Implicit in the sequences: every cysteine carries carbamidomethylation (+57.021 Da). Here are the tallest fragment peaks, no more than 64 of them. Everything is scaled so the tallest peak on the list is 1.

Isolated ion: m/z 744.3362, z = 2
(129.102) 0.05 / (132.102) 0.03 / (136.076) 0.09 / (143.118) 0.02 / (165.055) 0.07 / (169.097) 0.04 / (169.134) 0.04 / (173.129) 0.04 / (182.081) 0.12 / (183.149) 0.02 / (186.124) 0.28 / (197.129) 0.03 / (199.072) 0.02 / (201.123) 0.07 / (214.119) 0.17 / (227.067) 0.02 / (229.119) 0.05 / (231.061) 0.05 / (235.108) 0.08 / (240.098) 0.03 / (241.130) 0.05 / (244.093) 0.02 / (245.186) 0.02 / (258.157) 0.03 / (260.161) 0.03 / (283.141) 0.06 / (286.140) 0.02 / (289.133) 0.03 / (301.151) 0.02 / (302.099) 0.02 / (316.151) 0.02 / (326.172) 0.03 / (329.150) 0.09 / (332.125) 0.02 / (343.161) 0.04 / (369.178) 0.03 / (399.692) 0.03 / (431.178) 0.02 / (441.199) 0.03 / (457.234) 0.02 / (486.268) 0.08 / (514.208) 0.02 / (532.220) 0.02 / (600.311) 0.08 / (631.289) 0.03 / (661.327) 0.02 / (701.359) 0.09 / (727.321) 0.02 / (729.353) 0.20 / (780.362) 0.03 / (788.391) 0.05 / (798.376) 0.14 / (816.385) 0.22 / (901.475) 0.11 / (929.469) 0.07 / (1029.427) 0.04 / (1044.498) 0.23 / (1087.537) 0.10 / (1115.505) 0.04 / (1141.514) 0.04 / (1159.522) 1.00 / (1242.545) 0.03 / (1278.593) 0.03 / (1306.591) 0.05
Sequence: TRVENESLDDFY
Match confidence: 0.99
Modifications: none; Precursor error: +0.2 ppm; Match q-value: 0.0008; Protein's organism: Caenorhabditis elegans; Neutral mass: 1486.658 Da; Peptide ends: one end was not made by the enzyme; Order not shown by the fragments: T1-R2, V3-E4
Fragment assignments:
1159.522: b10
1044.498: b9
816.385: b7
729.353: b6
798.376: b7-H2O
182.081: y1
901.475: a8
136.076: immonium Y
329.150: y2
701.359: a6
486.268: b4
600.311: b5
201.123: internal SL
929.469: b8
1306.591: b11
229.119: internal VE
788.391: a7
231.061: internal DD
241.130: b2-NH3
1141.514: b10-H2O
173.129: internal SL-CO
343.161: internal VEN
399.692: b7-H2O^2
258.157: b2
1278.593: a11
316.151: internal SLD
431.178: internal SLDD
244.093: internal EN

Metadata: The sample analysed here came from Caenorhabditis elegans. Experimental condition: strain: syp-4::ha(ie29); gfp::cosa-1(meIs8); genotype: HA-tagged SYP-4, GFP-tagged COSA-1; material: meiotic nuclei from germline; time: young adult (48 hours after L1); medium: peptone-enriched nematode growth medium with E. coli OP50; treatment: bait: anti-HA antibody (SYP-4::HA); extract: anti-HA immunoprecipitation, in-gel digestion. Protease used: chymotrypsin.